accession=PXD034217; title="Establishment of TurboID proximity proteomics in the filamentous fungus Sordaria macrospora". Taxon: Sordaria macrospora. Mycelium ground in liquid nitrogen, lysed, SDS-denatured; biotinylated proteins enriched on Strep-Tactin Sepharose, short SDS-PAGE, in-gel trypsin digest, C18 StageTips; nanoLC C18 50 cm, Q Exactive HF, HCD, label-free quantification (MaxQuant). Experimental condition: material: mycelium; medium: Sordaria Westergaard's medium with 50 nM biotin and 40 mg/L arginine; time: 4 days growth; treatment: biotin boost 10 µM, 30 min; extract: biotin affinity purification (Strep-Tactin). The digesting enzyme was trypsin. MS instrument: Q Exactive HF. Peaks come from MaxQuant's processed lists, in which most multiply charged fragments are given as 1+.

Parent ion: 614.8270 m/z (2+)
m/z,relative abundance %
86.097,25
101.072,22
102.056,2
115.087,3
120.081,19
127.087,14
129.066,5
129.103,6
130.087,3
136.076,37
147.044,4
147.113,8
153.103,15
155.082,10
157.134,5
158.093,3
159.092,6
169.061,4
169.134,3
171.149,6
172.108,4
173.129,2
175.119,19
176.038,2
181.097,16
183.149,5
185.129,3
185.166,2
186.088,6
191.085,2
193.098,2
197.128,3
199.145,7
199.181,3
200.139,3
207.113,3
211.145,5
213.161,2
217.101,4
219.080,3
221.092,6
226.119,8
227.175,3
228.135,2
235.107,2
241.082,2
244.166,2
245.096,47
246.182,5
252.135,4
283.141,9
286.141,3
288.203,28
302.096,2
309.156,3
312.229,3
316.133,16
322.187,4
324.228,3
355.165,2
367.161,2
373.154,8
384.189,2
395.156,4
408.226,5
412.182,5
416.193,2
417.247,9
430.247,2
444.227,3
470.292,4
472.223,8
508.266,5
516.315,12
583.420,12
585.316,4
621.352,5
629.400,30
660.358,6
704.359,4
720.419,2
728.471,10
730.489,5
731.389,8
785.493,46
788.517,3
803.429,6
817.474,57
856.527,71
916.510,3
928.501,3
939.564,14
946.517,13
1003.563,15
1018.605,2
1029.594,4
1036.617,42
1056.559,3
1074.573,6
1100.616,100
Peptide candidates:
  GPQEPVLWFR (confidence 99%)
PTMs: none; Chemical formula: C59H85N15O14; Calculated mass: 1227.6400 Da; Explained intensity: 24%; Source protein: Ubiquitin carboxyl-terminal hydrolase (SMACR_00977, A0A8S8ZP99); Taxon: Sordaria macrospora; Observed mass: 1227.639 Da
Peak labels: 175.119 is y1, 322.187 is y2, 508.266 is y3, 621.352 is y4, 720.419 is y5, 817.474 is y6, 946.517 is y7, 1074.573 is y8, 155.082 is b2, 283.141 is b3, 412.182 is b4, 158.093 is y1-NH3, 928.501 is y7-H2O, 1056.559 is y8-H2O, 395.156 is b4-NH3, 704.359 is b7-NH3, 127.087 is a2, 384.189 is a4, 86.097 is Imm-L/I, 101.072 is Imm-Q, 102.056 is Imm-E, 120.081 is Imm-F, 159.092 is Imm-W